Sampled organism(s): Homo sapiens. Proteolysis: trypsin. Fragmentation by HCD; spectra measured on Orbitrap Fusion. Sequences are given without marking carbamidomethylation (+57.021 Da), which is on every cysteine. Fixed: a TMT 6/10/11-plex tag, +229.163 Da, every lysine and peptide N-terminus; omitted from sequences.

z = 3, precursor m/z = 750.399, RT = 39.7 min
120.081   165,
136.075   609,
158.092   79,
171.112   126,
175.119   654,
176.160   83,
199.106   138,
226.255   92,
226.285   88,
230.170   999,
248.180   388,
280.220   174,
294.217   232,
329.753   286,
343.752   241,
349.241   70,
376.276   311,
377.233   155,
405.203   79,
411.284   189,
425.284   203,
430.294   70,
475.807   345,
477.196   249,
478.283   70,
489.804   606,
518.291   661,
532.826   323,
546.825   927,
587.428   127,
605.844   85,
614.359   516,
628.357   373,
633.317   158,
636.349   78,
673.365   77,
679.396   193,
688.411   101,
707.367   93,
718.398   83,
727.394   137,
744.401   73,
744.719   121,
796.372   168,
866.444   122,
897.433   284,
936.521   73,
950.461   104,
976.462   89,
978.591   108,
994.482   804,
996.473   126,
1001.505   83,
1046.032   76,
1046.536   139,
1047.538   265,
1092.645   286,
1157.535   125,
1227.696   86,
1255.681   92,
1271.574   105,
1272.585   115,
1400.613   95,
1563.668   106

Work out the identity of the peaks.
{"y1+": 175.119, "y3+": 405.203, "y4+": 518.291, "y5+": 633.317, "y6+": 796.372, "y7+": 897.433, "y8+": 994.482, "y9+": 1157.535, "y10+": 1271.574, "y11+": 1400.613, "y12+": 1563.668, "b1+": 587.428, "b1++": 294.217, "b2++": 343.752, "b3++": 425.284, "b4+": 978.591, "b4++": 489.804, "b5+": 1092.645, "b5++": 546.825, "b6++": 628.357, "b8++": 727.394, "b10++": 866.444, "y1-NH3+": 158.092, "y8-H2O+": 976.462, "b8-H2O++": 718.398, "parent-H2O+++": 744.401, "parent-NH3+++": 744.719, "int. PT-CO": 171.112, "int. PT": 199.106, "int. PTYD": 477.196, "Y immonium": 136.075, "cleaved tag": 230.170, "y10+ M+1": 1272.585}

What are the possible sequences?
KVYENYPTYDLTER
Confidence in the match: very high, 99%

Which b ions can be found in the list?
b1, b2, b3, b4, b5, b6, b8 and b10.

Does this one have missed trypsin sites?
Yes: after K1 (1 in all).